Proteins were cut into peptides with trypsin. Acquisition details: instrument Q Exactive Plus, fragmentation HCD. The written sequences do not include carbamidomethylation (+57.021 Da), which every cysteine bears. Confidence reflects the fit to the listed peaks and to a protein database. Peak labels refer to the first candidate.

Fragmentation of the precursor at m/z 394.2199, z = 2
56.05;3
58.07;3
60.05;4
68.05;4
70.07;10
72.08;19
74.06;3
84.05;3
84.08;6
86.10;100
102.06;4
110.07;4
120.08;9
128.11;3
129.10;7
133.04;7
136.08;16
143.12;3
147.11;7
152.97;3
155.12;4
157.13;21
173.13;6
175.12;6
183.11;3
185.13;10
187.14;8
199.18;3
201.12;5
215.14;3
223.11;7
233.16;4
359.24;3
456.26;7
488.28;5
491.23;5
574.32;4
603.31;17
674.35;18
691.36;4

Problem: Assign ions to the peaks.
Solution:
Imm-E-H2O	84.05
Imm-L/I	86.10
Imm-E	102.06
a2	157.13
y1	175.12
b2	185.13
y3	359.24
y4	488.28
y5	603.31
y6	674.35

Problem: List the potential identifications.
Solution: {"IADELAR": "fairly high, 95%"}

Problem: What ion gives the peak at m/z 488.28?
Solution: That peak, m/z 488.28, is y4: the last 4 residues (ELAR), charge 1+.

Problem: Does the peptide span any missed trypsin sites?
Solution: There are none.

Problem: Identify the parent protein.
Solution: Putative UDP-glucuronosyltransferase ugt-47 (ugt-47, A8WLF6, Caenorhabditis briggsae), residues 42 to 48 (shared; other genes: 4).